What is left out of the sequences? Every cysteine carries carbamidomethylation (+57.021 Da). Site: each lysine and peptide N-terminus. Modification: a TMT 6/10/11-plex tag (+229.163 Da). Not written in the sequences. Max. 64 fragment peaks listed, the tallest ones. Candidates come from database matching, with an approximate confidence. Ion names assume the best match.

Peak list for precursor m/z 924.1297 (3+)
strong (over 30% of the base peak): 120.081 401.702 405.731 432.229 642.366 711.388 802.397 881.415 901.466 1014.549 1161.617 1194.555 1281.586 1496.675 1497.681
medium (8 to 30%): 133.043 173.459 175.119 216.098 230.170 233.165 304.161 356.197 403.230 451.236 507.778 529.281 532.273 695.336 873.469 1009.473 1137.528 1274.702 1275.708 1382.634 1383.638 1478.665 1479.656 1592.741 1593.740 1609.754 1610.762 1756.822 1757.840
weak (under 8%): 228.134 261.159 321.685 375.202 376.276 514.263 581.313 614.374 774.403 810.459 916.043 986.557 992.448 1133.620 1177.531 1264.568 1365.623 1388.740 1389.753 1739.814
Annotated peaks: 175.119 (y1 +R), 304.161 (y2 +E), 403.230 (y3 +V), 532.273 (y4 +E), 695.336 (y5 +Y), 881.415 (y6 +W), 1009.473 (y7 +Q), 1137.528 (y8 +Q), 1194.555 (y9 +G), 1281.586 (y10 +S), 1382.634 (y11 +T), 1496.675 (y12 +N), 1609.754 (y13 +L), 1756.822 (y14 +F), 432.229 (b2 +SD), 529.281 (b3 +P), 642.366 (b4 +L), 802.397 (b5 +C), 901.466 (b6 +V), 1014.549 (b7 +L), 1161.617 (b8 +F), 1274.702 (b9 +L), 1388.740 (b10 +N), 514.263 (y4-18), 992.448 (y7-17), 1177.531 (y9-17), 1264.568 (y10-17), 1478.665 (y12-18), 1479.656 (y12-17), 1592.741 (y13-17), 1739.814 (y14-17), 614.374 (a4), 774.403 (a5), 873.469 (a6), 986.557 (a7), 1133.620 (a8), 216.098 (int. NT), 228.134 (int. LN), 233.165 (int. LF-28), 261.159 (int. LF), 375.202 (int. FLN), 120.081 (immonium F), 133.043 (immonium C(cam)), 230.170 (tag ion), 1275.708 (b9 isotope), 1383.638 (y11 isotope), 1389.753 (b10 isotope), 1497.681 (y12 isotope), 1593.740 (y13-17 isotope), 1610.762 (y13 isotope), 1757.840 (y14 isotope)
Peptide matches:
1. SDPLCVLFLNTSGQQWYEVER (prob. 99%)
Modified residues: only the fixed ones | Calculated mass: 2769.3635 Da | Error: +1.4 ppm | Intensity explained: 83% | Bonds covered: 19 of 20 | Protein match: Copine-3 (CPNE3, O75131) | Neutral mass: 2769.367 Da

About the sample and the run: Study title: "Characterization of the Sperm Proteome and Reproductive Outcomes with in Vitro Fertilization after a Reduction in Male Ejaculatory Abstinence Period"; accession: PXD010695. Species sampled: Homo sapiens. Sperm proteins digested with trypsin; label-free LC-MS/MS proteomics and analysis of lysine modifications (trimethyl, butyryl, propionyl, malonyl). Recorded for this sample: material: sperm from semen; clinical group: normal. Proteins were proteolysed with trypsin. Data were collected with HCD fragmentation on Orbitrap Fusion.